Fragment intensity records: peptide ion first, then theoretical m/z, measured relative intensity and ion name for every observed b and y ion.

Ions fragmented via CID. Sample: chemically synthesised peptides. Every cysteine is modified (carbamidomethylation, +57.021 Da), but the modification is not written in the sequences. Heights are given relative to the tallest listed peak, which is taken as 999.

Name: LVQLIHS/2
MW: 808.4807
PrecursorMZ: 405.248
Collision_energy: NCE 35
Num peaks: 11
213.160 94 b2+
243.109 281 y2+
341.218 905 b3+
348.706 312 y6++
352.726 31 b6++
356.193 780 y3+
454.302 250 b4+
469.277 999 y4+
567.386 62 b5+
597.336 156 y5+
696.404 500 y6+

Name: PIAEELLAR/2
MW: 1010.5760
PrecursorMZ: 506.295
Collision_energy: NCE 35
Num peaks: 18
175.119 40 y1+
211.144 160 b2+
246.156 60 y2+
282.181 60 b3+
359.240 70 y3+
365.708 10 y6++
401.227 10 y7++
411.224 70 b4+
457.769 30 y8++
472.324 110 y4+
540.266 50 b5+
601.367 140 y5+
653.350 40 b6+
730.409 190 y6+
766.435 40 b7+
801.446 999 y7+
837.472 30 b8+
914.531 80 y8+

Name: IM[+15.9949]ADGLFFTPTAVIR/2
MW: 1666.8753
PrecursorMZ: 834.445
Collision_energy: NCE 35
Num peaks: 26
261.127 30 b2+
288.203 30 y2+
332.164 30 b3+
387.271 50 y3+
447.191 100 b4+
458.309 30 y4+
504.212 80 b5+
559.356 10 y5+
617.296 280 b6+
656.409 679 y6+
704.385 30 y13++
757.457 679 y7+
764.365 380 b7+
777.903 50 y14++
904.525 829 y8+
911.433 270 b8+
1012.481 210 b9+
1051.594 999 y9+
1164.678 70 y10+
1210.581 20 b11+
1221.699 190 y11+
1281.618 30 b12+
1336.726 80 y12+
1380.687 50 b13+
1407.763 240 y13+
1493.771 40 b14+

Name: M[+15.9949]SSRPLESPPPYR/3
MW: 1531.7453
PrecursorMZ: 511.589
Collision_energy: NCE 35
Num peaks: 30
175.119 119 y1+
235.075 87 b2+
266.648 87 y4++
288.134 22 b5++
315.174 999 y5++
322.107 11 b3+
338.182 22 y2+
344.676 65 b6++
358.690 348 y6++
409.197 195 b7++
423.211 33 y7++
435.235 163 y3+
452.713 456 b8++
478.208 98 b4+
479.753 87 y8++
501.240 228 b9++
528.280 43 y9++
532.288 565 y4+
549.766 54 b10++
598.292 22 b11++
606.330 76 y10++
629.341 630 y5+
649.846 282 y11++
679.824 22 b12++
688.345 65 b6+
693.362 185 y12++
716.373 239 y6+
817.387 195 b7+
845.415 22 y7+
904.419 261 b8+

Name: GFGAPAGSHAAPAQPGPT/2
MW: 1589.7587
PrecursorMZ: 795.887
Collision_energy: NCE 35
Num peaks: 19
274.140 20 y3+
333.156 10 b4+
371.193 480 y4+
499.251 30 y5+
610.794 10 b14++
629.812 100 y14++
659.320 30 b15++
667.341 400 y7+
687.831 50 b16++
736.357 40 b17++
738.378 30 y8+
782.358 10 b9+
853.395 30 b10+
924.432 519 b11+
1090.528 20 y12+
1092.522 90 b13+
1220.581 999 b14+
1258.617 70 y14+
1374.655 40 b16+

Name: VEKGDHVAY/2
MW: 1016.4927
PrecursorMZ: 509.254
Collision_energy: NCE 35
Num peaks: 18
182.081 170 y1+
229.118 210 b2+
253.118 270 y2+
333.664 50 b6++
352.187 40 y3+
383.198 190 b7++
395.198 190 y7++
414.235 20 b4+
418.717 999 b8++
459.719 70 y8++
489.246 50 y4+
529.262 40 b5+
661.294 120 y6+
666.321 160 b6+
765.389 440 b7+
789.389 240 y7+
836.426 120 b8+
918.432 20 y8+

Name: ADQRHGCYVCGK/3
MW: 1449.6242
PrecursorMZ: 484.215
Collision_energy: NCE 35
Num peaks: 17
304.649 30 b5++
333.159 20 b6++
364.165 20 y3+
413.175 40 b7++
422.178 999 y7++
463.233 50 y4+
471.231 20 b4+
544.241 20 b9++
568.758 40 y9++
608.290 30 b5+
624.256 40 b10++
626.297 50 y5+
632.787 60 y10++
652.767 40 b11++
690.301 30 y11++
786.327 20 y6+
843.349 30 y7+

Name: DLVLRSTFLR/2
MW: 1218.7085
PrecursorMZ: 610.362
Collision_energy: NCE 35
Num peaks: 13
175.119 20 y1+
229.118 50 b2+
328.187 30 b3+
435.271 20 y3+
446.772 10 y7++
496.306 20 y8++
536.319 20 y4+
552.848 999 y9++
597.372 40 b5+
623.351 100 y5+
785.452 20 b7+
932.520 60 b8+
1045.604 110 b9+

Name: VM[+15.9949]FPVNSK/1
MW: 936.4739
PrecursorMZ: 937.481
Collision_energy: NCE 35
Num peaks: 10
348.188 110 y3+
394.180 50 b3+
447.256 20 y4+
491.232 10 b4+
544.309 999 y5+
590.301 110 b5+
691.377 649 y6+
704.344 150 b6+
791.376 150 b7+
838.413 70 y7+

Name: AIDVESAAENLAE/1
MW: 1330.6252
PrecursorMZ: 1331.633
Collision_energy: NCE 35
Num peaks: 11
646.304 30 y6+
686.336 40 b7+
717.341 10 y7+
757.373 70 b8+
804.373 30 y8+
886.415 110 b9+
933.416 20 y9+
1000.458 190 b10+
1032.484 20 y10+
1113.542 999 b11+
1184.579 819 b12+

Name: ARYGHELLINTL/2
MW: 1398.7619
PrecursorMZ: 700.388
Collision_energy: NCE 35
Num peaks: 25
228.146 40 b2+
233.150 30 y2+
347.193 60 y3+
357.670 30 b6++
391.209 10 b3+
414.212 150 b7++
448.230 20 b4+
460.277 50 y4+
470.754 340 b8++
527.296 280 b9++
573.361 80 y5+
584.317 450 b10++
585.289 370 b5+
586.819 30 y10++
634.841 999 b11++
664.870 30 y11++
686.445 50 y6+
714.332 100 b6+
815.487 20 y7+
827.416 270 b7+
940.500 440 b8+
952.546 20 y8+
1053.584 669 b9+
1167.627 60 b10+
1172.631 20 y10+

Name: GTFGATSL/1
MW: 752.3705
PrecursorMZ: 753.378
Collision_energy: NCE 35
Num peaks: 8
320.182 54 y3+
391.219 54 y4+
434.203 459 b5+
448.240 189 y5+
535.251 729 b6+
595.309 675 y6+
622.283 999 b7+
696.356 27 y7+